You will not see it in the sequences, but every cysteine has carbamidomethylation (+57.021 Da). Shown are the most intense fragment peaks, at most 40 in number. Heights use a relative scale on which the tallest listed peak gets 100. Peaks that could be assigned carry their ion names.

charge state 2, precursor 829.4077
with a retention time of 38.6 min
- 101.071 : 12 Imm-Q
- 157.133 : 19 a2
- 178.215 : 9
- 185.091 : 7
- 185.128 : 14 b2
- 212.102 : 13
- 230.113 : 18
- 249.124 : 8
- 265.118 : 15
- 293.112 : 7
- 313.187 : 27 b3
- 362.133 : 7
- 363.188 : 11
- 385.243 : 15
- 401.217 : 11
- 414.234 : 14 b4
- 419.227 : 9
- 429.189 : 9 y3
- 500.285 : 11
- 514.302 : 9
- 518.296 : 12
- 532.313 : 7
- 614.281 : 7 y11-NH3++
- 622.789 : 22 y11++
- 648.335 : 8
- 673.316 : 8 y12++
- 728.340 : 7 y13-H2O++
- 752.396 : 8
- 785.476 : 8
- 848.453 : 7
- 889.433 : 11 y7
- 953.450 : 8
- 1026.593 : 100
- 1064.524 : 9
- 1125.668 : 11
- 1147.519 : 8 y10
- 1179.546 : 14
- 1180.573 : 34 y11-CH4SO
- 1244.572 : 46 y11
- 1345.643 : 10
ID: AIQTPGNSSLM(ox)LHLC
How sure: 90%
Not ruled out: none
Modified residues: oxidation on M11; Calculated mass: 1656.7964 Da; Precursor mass error: +2.7 ppm; Matched intensity: 40%; Cleavages seen: 6 of 14; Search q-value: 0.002; Neutral mass: 1656.801 Da; Peptide ends: one end was not made by the enzyme; Order taken from the database: A1-I2, G6-S8, S9-L12, H13-C15

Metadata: Experimental condition: run type: standard; material: synthetic tryptic peptide pool. Run on Orbitrap Fusion ETD, fragmented with HCD. Source: synthetic peptides.